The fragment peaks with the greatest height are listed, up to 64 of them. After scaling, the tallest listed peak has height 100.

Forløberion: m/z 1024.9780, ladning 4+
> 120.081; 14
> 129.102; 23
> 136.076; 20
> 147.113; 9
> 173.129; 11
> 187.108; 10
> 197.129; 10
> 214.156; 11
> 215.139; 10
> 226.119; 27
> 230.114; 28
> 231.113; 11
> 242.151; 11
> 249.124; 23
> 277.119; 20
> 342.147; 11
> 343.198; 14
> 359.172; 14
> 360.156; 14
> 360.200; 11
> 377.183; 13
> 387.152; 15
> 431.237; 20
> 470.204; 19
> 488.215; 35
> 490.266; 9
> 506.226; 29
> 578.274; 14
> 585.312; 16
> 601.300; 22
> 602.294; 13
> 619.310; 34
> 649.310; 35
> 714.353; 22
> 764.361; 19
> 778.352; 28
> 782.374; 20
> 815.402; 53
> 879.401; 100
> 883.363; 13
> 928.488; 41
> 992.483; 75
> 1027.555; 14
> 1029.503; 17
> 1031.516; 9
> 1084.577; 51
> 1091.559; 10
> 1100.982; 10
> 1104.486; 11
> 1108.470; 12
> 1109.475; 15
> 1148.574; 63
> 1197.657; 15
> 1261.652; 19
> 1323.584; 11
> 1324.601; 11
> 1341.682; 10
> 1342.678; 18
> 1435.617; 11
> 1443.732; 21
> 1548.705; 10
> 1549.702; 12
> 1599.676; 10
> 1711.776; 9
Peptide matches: no reliable match
Measured neutral mass: 4095.883 Da

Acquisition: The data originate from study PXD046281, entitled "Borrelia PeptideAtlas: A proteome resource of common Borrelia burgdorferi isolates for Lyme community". Source organism: Borreliella burgdorferi. The sample: run type: fraction series; strain: B31-5A4; extract: total proteome, high pH reversed-phase fractionation; fraction: fraction 8.